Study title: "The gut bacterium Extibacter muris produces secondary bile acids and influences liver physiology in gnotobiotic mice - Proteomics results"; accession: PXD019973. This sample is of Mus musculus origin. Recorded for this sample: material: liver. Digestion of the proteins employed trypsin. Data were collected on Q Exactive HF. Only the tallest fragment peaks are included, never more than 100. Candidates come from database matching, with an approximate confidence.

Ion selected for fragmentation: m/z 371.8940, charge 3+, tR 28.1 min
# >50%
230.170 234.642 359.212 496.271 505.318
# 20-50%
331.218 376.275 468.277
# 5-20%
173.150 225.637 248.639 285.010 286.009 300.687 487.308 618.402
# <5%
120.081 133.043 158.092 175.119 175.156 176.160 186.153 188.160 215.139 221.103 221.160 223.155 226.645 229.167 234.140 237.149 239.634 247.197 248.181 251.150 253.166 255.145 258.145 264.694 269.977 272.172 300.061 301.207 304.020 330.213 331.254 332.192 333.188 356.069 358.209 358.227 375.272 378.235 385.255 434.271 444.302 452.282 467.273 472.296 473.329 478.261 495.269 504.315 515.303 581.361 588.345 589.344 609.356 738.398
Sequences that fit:
  TRHTLEK[TMT6plex] - 0.45
Peak identities: 239.634 -> b4-H2O++ | 248.639 -> b4++ | 253.166 -> y2++ | 376.275 -> y1 | 468.277 -> a4 | 478.261 -> b4-H2O | 487.308 -> y2-H2O | 496.271 -> b4 | 505.318 -> y2 | 581.361 -> a5 | 609.356 -> b5 | 618.402 -> y3 | 738.398 -> b6